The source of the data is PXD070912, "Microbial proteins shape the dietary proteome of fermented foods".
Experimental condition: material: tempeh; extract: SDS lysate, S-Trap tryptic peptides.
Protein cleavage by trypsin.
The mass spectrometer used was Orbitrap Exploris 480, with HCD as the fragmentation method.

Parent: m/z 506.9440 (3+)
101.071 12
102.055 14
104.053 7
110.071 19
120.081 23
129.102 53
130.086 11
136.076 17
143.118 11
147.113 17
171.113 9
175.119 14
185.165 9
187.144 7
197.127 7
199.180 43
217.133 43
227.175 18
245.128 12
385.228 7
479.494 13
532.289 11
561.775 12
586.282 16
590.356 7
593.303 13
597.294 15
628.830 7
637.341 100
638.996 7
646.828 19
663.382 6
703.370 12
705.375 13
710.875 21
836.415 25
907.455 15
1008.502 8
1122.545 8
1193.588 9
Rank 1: ILVANTAMDTDKVK (99%)
Modified residues: none; Formula: C65H115N17O22S; Precursor error: -1.4 ppm; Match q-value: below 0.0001; Measured neutral mass: 1517.810 Da; Residues whose order the peaks leave open: T10-V13
Identified fragments: 104.053 (imm. M); 129.102 (y1-18); 130.086 (y1-17); 147.113 (y1); 199.180 (a2); 227.175 (b2); 561.775 (y10^2); 590.356 (y5); 597.294 (y11^2); 646.828 (y12^2); 703.370 (y13^2); 705.375 (y6); 836.415 (y7); 907.455 (y8); 1008.502 (y9); 1122.545 (y10); 1193.588 (y11)